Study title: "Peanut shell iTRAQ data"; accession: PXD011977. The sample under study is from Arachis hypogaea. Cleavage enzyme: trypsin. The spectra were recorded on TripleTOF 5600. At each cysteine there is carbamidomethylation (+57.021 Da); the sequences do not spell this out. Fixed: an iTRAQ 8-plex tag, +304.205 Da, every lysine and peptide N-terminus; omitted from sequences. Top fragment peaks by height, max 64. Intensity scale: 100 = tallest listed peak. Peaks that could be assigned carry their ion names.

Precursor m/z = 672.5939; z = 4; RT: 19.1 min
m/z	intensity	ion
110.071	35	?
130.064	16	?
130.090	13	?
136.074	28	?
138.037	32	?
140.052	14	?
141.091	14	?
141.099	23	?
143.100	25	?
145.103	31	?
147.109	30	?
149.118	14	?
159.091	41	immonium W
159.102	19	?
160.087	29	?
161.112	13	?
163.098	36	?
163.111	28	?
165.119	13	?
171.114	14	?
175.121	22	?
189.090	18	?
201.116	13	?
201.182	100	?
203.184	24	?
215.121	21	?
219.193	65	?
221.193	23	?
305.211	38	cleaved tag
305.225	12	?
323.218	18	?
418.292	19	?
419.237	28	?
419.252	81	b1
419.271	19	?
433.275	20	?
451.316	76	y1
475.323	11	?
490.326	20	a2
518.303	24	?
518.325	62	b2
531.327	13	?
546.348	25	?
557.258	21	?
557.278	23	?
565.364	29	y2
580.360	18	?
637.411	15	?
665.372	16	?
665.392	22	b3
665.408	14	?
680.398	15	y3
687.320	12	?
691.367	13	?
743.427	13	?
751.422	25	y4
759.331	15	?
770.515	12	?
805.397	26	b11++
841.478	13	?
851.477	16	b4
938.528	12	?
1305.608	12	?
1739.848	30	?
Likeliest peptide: NVFWSN(+0.98)GREVDEPTADNK, probability 0.85
PTMs: deamidation on N6
Formula: C103[13C]14H179N31[15N]2O39
Monoisotopic mass: 2686.3448 Da
Precursor mass error: +0.6 ppm
Explained intensity: 28%
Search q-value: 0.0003
Neutral mass: 2686.346 Da